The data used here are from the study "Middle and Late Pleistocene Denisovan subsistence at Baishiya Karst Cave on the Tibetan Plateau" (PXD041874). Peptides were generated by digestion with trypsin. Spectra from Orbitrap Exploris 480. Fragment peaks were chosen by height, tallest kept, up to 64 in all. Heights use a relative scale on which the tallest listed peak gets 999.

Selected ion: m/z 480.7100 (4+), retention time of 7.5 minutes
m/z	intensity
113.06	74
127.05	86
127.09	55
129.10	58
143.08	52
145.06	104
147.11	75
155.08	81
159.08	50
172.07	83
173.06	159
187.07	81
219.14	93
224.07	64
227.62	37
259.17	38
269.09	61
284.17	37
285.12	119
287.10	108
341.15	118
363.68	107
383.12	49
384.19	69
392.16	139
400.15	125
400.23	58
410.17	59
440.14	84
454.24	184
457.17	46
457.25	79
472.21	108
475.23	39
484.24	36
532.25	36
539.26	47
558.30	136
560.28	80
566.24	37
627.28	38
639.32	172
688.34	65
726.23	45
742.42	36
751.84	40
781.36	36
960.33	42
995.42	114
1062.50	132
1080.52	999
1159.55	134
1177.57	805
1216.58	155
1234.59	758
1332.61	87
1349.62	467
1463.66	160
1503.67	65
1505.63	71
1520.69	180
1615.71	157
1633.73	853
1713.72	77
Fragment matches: 147.11 y1, 284.17 y2, 454.24 y4, 227.62 y4++, 639.32 y6, 484.24 y9++, 1080.52 y10, 1177.57 y11, 1234.59 y12, 1349.62 y13, 1463.66 y14, 1520.69 y15, 1633.73 y16, 173.06 b2, 287.10 b3, 400.15 b4, 457.17 b5, 129.10 y1-H2O, 475.23 y9-H2O++, 532.25 y10-NH3++, 1159.55 y11-H2O, 1216.58 y12-H2O, 1503.67 y15-NH3, 751.84 y15-H2O++, 1615.71 y16-H2O, 269.09 b3-H2O, 383.12 b4-NH3, 440.14 b5-NH3, 726.23 b8-NH3, 145.06 a2, 127.09 int GP-CO, 155.08 int GP, 172.07 int GN, 285.12 int GNP[Oxidation], 539.26 int PP[Oxidation]GRD, 627.28 int P[Oxidation]GRDGQ
Top hit: DGNP[Oxidation]GNDGPP[Oxidation]GRDGQP[Oxidation]GHK
Chance of being right: 75%